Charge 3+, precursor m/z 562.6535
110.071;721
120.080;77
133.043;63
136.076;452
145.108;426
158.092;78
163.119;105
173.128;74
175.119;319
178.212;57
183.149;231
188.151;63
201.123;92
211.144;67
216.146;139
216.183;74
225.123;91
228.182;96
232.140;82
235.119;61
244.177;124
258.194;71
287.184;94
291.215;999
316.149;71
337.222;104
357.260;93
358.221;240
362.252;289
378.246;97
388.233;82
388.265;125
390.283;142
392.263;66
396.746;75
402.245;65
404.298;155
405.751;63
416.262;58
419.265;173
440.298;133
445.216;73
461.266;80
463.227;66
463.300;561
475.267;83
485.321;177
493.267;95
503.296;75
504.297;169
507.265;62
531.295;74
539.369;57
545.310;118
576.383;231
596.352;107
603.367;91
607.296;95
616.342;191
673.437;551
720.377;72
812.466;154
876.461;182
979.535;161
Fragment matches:
291.215	y1
362.252	y2
463.300	y3
576.383	y4
673.437	y5
337.222	y5^2+
405.751	y6^2+
244.177	b1
357.260	b2
504.297	b3
603.367	b4
876.461	b7
507.265	b8^2+
396.746	y6-H2O^2+
440.298	b3-CH4SO
539.369	b4-CH4SO
812.466	b7-CH4SO
216.183	a1
173.128	VT-CO internal
183.149	PI-CO internal
201.123	VT internal
211.144	PI internal
235.119	HP internal
463.227	DHPI internal
110.071	immonium H
145.108	cleaved tag
Putative IDs:
  [+144.1021]-VIM[+15.9949]VTGDHPITAK[+144.1021] [near certain]
PTMs: an iTRAQ 4-plex tag on the N-terminus, oxidation on M3 and an iTRAQ 4-plex tag on K13
Chemical formula: C69[13C]6H128N18[15N]2O21S
Theoretical neutral mass: 1684.9426 Da
Precursor mass error: -2.3 ppm
Cleavages seen: 10 of 12

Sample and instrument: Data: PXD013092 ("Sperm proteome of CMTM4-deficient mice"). The sample was obtained from Mus musculus. Proteolytic enzyme: trypsin. Which instrument? Q Exactive.